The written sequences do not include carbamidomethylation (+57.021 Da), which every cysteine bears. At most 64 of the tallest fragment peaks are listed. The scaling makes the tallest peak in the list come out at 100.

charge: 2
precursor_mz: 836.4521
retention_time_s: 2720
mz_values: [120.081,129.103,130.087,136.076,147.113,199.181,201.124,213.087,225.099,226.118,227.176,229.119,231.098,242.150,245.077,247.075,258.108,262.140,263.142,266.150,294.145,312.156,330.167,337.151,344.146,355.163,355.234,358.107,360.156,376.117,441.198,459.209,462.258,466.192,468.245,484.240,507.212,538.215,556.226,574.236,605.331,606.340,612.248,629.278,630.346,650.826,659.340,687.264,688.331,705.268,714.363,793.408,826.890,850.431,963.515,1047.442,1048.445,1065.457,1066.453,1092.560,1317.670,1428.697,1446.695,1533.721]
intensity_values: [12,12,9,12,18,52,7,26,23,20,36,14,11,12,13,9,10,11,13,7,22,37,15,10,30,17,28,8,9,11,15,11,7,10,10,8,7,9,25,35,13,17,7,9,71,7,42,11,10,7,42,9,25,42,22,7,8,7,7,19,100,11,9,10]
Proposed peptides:
  IIQPQELGYPASLDK | 0.99
Mods: none | Chemical formula: C76H122N18O24 | Monoisotopic mass: 1670.8879 Da | Share of listed intensity explained: 57% | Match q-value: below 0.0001 | Source protein: Sulfatase-like hydrolase/transferase (GPY51_16765, A0A6L9JM76) | Position in protein: 336-350 | Order not shown by the fragments: P4-Q5, P10-A11, S12-L13
Identified fragments:
m/z 129.103: y1-H2O
m/z 130.087: y1-NH3
m/z 136.076: imm. Y
m/z 147.113: y1
m/z 199.181: a2
m/z 201.124: internal-SL
m/z 226.118: internal-QP
m/z 227.176: b2
m/z 229.119: internal-LD
m/z 242.150: internal-IQ
m/z 258.108: internal-QE
m/z 262.140: y2
m/z 337.151: internal-PQE-H2O
m/z 355.163: internal-PQE
m/z 355.234: b3
m/z 462.258: y4
m/z 468.245: internal-PQEL
m/z 484.240: internal-PASLD
m/z 630.346: y6
m/z 650.826: y12-NH3^2
m/z 659.340: y12^2
m/z 688.331: internal-PQELGY
m/z 714.363: y13-H2O^2
m/z 793.408: y7
m/z 850.431: y8
m/z 963.515: y9
m/z 1092.560: y10
m/z 1317.670: y12
m/z 1428.697: y13-NH3

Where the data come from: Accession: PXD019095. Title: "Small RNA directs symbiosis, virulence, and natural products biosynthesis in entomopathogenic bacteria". The analysed material came from Photorhabdus laumondii. Protease for the digest: trypsin. Run on Q Exactive.